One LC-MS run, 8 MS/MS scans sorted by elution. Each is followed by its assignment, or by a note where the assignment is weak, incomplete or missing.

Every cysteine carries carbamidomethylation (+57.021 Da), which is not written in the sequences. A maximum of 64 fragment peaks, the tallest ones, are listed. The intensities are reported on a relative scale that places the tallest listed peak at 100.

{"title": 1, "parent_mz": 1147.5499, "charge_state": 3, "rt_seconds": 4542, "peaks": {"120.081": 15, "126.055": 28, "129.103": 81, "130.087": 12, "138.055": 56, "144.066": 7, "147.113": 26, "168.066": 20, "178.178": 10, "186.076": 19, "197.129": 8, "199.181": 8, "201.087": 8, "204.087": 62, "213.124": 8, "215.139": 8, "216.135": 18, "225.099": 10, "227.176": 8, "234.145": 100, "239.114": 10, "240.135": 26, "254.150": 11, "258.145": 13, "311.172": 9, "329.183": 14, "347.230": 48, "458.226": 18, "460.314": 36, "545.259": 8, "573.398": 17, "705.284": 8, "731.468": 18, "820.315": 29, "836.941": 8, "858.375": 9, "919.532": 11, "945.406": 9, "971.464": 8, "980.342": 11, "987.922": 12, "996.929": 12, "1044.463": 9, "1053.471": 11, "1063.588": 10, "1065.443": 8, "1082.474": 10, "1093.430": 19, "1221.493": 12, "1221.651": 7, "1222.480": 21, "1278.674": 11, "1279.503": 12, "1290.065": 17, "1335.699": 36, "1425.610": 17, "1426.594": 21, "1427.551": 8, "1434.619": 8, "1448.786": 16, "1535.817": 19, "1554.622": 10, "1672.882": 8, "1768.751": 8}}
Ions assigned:
m/z 147.11: y1
m/z 234.15: y2
m/z 347.23: y3
m/z 460.31: y4
m/z 573.40: y5
m/z 731.47: y7
m/z 919.53: y9
m/z 1063.59: y11
m/z 1221.65: y13
m/z 1278.67: y14
m/z 1335.70: y15
m/z 1448.79: y16
m/z 1535.82: y17
m/z 1672.88: y18
m/z 836.94: y18 2+
m/z 258.15: b2
m/z 329.18: b3
m/z 458.23: b4
m/z 545.26: b5
m/z 705.28: b6
m/z 820.32: b7
m/z 980.34: b8
m/z 1093.43: b9
m/z 1222.48: b10
m/z 1279.50: b11
m/z 1554.62: b13
m/z 1768.75: b15
m/z 996.93: b17 2+
m/z 1053.47: b18 2+
m/z 1290.07: b25 2+
m/z 1434.62: b28 2+
m/z 129.10: y1-H2O
m/z 130.09: y1-NH3
m/z 216.14: y2-H2O
m/z 240.14: b2-H2O
m/z 311.17: b3-H2O
m/z 987.92: b17-H2O 2+
m/z 1044.46: b18-H2O 2+
m/z 1425.61: b28-H2O 2+
m/z 1065.44: a9
m/z 197.13: internal LT-H2O
m/z 199.18: internal LL-CO
m/z 201.09: internal EA
m/z 215.14: internal LT
m/z 225.10: internal HS
m/z 227.18: internal LL
m/z 239.11: internal TH
m/z 120.08: imm(F)
Putative IDs: {"KEAESCDCLQ[+0.9840]GFQLTHSLGGGTGSGMGTLLISK": "about even, 45%", "KEAESCDCLQ[+0.9840]GFQLTHSLGGGTGSGMGTLLLSK": "about even, 45%", "KEAESCDCLQGFQ[+0.9840]LTHSLGGGTGSGMGTLLISK": "less likely, 10%"}
Precursor neutral mass: 3439.628 Da

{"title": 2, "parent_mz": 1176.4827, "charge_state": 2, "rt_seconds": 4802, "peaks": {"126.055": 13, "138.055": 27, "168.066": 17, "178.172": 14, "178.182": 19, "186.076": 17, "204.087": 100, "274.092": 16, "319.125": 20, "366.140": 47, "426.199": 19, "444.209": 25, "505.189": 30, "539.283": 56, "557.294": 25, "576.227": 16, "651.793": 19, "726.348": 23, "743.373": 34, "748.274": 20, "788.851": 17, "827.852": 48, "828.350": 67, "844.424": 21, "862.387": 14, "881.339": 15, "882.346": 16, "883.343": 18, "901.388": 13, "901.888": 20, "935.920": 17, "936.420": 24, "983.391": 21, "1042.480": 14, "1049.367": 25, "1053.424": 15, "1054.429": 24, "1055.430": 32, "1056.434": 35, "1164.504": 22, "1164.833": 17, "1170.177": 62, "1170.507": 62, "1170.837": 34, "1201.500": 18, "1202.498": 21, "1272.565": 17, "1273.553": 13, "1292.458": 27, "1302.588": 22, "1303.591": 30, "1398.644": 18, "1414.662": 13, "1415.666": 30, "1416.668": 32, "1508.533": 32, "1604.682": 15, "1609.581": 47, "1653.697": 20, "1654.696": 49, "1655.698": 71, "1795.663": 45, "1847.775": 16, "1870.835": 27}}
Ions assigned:
m/z 319.13: y3
m/z 505.19: y5
m/z 576.23: y6
m/z 748.27: y8
m/z 1049.37: y11
m/z 1292.46: y13
m/z 1508.53: y15
m/z 1609.58: y16
m/z 1795.66: y17
m/z 444.21: b4
m/z 557.29: b5
m/z 743.37: b6
m/z 844.42: b7
m/z 1303.59: b11
m/z 1604.68: b14
m/z 1847.78: b17
m/z 426.20: b4-H2O
m/z 539.28: b5-H2O
m/z 726.35: b6-NH3
m/z 1042.48: b9-H2O
Putative IDs: {"DNLTLWTSENQ[+0.9840]GDEGDAGEGEN": "about even, 45%", "DNLTLWTSEN[+0.9840]QGDEGDAGEGEN": "about even, 45%"}
The peaks do not settle the modification site.
Precursor neutral mass: 2350.951 Da

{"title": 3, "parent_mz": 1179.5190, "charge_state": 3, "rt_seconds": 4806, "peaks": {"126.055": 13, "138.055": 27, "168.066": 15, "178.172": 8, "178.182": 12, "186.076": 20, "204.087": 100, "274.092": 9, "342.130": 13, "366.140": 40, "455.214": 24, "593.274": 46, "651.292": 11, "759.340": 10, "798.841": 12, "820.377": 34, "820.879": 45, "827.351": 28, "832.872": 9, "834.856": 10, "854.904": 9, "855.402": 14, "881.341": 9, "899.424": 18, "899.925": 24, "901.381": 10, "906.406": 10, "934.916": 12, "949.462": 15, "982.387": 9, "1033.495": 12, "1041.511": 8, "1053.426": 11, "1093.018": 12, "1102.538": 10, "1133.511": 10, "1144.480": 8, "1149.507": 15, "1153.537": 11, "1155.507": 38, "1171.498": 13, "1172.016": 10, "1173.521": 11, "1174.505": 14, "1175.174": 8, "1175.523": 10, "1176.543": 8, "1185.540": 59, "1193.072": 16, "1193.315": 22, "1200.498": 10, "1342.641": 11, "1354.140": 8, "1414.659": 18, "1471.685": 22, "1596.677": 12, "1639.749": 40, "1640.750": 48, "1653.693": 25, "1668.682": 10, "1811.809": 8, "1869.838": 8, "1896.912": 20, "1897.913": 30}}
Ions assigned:
m/z 881.34: y8
m/z 982.39: y9
m/z 1053.43: y10
m/z 1200.50: y11
m/z 651.29: b12 2+
m/z 1414.66: b13
m/z 934.92: b16 2+
m/z 1133.51: b20 2+
m/z 1173.52: prec-H2O 3+
Putative IDs: {"QTFTGHESDINAICFFPKGN[+0.9840]AFATGSDDATCR": "highly likely, 85%", "another sequence or form": "less likely, 15%"}
Modified residues: deamidation on N20
Precursor neutral mass: 3535.535 Da

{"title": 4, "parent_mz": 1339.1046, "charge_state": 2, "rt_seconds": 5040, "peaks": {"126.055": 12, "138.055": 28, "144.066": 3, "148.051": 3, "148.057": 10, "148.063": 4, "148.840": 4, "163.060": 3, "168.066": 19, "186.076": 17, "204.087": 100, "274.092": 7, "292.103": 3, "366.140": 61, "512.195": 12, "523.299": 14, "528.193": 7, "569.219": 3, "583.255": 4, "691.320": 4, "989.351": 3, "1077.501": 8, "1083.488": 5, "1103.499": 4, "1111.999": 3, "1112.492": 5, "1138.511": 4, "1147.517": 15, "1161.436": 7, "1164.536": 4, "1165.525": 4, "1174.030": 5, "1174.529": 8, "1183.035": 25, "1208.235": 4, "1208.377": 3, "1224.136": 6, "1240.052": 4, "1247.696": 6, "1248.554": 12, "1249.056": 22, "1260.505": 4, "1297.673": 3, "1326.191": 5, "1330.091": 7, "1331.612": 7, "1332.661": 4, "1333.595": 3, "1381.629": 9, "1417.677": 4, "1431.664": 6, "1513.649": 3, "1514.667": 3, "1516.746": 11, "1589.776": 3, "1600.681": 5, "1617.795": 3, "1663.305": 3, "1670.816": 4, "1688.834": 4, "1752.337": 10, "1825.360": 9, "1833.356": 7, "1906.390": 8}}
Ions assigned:
m/z 583.26: y6
m/z 989.35: y9
m/z 1161.44: y11
m/z 1260.51: y12
m/z 1513.65: y15
m/z 1600.68: y16
m/z 1077.50: b10
m/z 1164.54: b11
m/z 1417.68: b14
m/z 1516.75: b15
m/z 1617.80: b16
m/z 1688.83: b17
m/z 1083.49: b21 2+
m/z 1112.00: b22 2+
m/z 1147.52: b23 2+
m/z 1183.04: b24 2+
m/z 1248.55: b25 2+
m/z 1670.82: b17-H2O
m/z 1138.51: b23-H2O 2+
m/z 1174.03: b24-H2O 2+
m/z 1330.09: prec-H2O 2+
m/z 1112.49: b22 2+ isotope
m/z 1174.53: b24-H2O 2+ isotope
m/z 1249.06: b25 2+ isotope
Putative IDs: {"ESTFGYVHGVSGPVVTACDMAGAAMY": "highly likely, 90%"}
Modified residues: only the fixed ones
Precursor neutral mass: 2676.195 Da

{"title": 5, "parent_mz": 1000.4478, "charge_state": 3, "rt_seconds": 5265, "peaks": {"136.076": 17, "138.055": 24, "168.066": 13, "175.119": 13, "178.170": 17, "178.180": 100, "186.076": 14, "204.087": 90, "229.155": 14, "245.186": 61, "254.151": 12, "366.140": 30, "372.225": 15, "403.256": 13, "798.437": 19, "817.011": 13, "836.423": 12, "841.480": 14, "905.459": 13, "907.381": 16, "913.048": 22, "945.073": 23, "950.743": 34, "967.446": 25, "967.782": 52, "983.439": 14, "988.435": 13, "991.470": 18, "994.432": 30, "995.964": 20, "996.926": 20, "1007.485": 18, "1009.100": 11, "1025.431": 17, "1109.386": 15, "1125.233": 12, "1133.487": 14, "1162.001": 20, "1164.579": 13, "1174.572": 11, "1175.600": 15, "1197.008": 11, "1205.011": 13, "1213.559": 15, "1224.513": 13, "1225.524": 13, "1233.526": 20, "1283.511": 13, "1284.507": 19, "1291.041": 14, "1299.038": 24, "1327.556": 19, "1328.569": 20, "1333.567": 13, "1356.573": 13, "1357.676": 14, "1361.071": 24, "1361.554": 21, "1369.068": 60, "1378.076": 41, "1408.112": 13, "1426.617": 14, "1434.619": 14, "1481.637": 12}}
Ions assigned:
m/z 245.19: y2
m/z 403.26: y4
m/z 836.42: y9
m/z 1007.49: y12
m/z 1109.39: b9
m/z 996.93: b17 2+
m/z 1025.43: b18 2+
m/z 1205.01: b23 2+
m/z 1233.53: b24 2+
m/z 1299.04: b25 2+
m/z 1327.56: b26 2+
m/z 1378.08: b27 2+
m/z 1434.62: b28 2+
m/z 1224.51: b24-H2O 2+
m/z 1369.07: b27-H2O 2+
m/z 994.43: prec-H2O 3+
Putative IDs: {"ESESCDCLQGFQLTHSLGGGTGSGMGTLL": "highly likely, 90%"}
Modified residues: only the fixed ones
Precursor neutral mass: 2998.322 Da

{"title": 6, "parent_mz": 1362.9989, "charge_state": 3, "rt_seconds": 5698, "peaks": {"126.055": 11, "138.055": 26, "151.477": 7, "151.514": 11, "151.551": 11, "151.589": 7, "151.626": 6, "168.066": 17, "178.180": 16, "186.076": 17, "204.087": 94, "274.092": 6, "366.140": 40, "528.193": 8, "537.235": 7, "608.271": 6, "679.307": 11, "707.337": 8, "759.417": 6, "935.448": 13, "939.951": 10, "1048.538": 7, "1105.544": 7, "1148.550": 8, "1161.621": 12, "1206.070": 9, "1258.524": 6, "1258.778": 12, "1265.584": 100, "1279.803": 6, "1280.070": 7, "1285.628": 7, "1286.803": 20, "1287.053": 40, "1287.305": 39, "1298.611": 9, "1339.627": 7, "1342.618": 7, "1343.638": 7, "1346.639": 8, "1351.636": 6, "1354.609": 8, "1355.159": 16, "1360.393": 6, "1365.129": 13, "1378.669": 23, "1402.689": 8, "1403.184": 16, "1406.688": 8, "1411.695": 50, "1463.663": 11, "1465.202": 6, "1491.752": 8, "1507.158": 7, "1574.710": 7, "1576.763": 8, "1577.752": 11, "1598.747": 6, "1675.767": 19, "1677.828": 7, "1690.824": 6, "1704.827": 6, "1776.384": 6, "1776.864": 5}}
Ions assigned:
m/z 537.24: y4
m/z 608.27: y5
m/z 679.31: y6
m/z 1265.58: y11
m/z 1378.67: y12
m/z 1491.75: y13
m/z 939.95: y17 2+
m/z 1463.66: y26 2+
m/z 1576.76: y28 2+
m/z 1690.82: y30 2+
m/z 707.34: b7
m/z 935.45: b9
m/z 1048.54: b10
m/z 1161.62: b11
m/z 1148.55: b21 2+
m/z 1206.07: b22 2+
m/z 1298.61: b24 2+
m/z 1355.16: b25 2+
m/z 1411.70: b26 2+
m/z 1346.64: b25-NH3 2+
m/z 1402.69: b26-H2O 2+
m/z 1403.18: b26-NH3 2+
Putative IDs: {"AYSGSQIDILIDQGKDDEFLSN[+0.9840]GQLLPDNFIAACTEK": "more likely than not, 75%", "AYSGSQIDILIDQGKDDEFLSNGQ[+0.9840]LLPDNFIAACTEK": "less likely, 10%", "another sequence or form": "less likely, 15%"}
The peaks do not settle the modification site.
Precursor neutral mass: 4085.975 Da

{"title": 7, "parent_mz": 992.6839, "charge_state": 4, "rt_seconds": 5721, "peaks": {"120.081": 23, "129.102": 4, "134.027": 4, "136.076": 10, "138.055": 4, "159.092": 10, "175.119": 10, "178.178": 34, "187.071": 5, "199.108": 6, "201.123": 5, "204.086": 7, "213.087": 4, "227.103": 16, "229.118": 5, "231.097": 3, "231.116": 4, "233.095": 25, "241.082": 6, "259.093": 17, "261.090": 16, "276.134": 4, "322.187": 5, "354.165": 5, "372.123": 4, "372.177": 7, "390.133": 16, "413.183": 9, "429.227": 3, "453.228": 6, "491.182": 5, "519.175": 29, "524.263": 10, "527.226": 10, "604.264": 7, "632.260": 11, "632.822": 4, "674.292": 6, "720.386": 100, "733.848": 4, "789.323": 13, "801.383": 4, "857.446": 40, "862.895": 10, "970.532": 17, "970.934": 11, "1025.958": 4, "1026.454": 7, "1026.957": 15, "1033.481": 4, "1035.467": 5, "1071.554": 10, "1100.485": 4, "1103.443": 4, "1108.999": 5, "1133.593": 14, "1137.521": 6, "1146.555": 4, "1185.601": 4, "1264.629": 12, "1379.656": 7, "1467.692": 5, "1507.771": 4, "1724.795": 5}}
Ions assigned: nothing assigned
Putative IDs: no reliable match
Precursor neutral mass: 3966.706 Da

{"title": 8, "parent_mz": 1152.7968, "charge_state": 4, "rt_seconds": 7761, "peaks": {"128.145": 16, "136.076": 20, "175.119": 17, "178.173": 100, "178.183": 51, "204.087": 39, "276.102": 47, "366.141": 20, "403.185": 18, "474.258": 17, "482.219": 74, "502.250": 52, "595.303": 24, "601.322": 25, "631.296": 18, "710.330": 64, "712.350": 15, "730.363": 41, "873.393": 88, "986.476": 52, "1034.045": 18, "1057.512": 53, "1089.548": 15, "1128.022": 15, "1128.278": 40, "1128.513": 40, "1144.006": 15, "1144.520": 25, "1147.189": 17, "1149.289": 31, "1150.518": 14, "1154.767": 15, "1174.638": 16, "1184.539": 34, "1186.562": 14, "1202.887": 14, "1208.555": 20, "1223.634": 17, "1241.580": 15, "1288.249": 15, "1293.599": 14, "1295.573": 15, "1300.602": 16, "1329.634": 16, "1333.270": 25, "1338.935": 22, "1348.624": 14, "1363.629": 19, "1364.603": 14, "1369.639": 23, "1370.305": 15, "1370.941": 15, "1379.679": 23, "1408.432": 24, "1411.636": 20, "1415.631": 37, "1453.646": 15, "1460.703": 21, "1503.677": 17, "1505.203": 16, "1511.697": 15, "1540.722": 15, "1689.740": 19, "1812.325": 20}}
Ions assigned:
m/z 175.12: y1
m/z 482.22: y3
m/z 595.30: y4
m/z 710.33: y5
m/z 873.39: y6
m/z 986.48: y7
m/z 1057.51: y8
m/z 1186.56: y9
m/z 1300.60: y10
m/z 1415.63: y11
m/z 403.19: b4
m/z 502.25: b5
m/z 601.32: b6
m/z 730.36: b7
m/z 1034.05: b19 2+
m/z 1511.70: y12-NH3
m/z 712.35: b7-H2O
m/z 474.26: a5
m/z 136.08: imm(Y)
Putative IDs: {"VSDTVVEPYNATLSIHQLVENTDETYCIDNEALYDICFR with an M+1 precursor": "more likely than not, 80%", "VSDTVVEPYNATLSIHQLVEN[+0.9840]TDETYCIDNEALYDICFR": "less likely, 5%", "another sequence or form": "less likely, 15%"}
The 1 Da shift has two readings: isotope or deamidation.
Precursor neutral mass: 4607.158 Da (M+1 peak)

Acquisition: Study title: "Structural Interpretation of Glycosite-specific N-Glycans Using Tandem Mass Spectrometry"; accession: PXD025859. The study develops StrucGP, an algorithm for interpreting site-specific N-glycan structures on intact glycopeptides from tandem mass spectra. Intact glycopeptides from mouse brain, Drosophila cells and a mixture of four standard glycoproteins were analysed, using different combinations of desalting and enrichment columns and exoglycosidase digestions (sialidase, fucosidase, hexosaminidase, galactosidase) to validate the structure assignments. Experimental condition: organism: Mus musculus; material: brain; treatment: untreated; extract: MAX glycopeptide enrichment. Enzyme: trypsin. The fragmentation method was HCD, and the measurements were made on Orbitrap Fusion Lumos.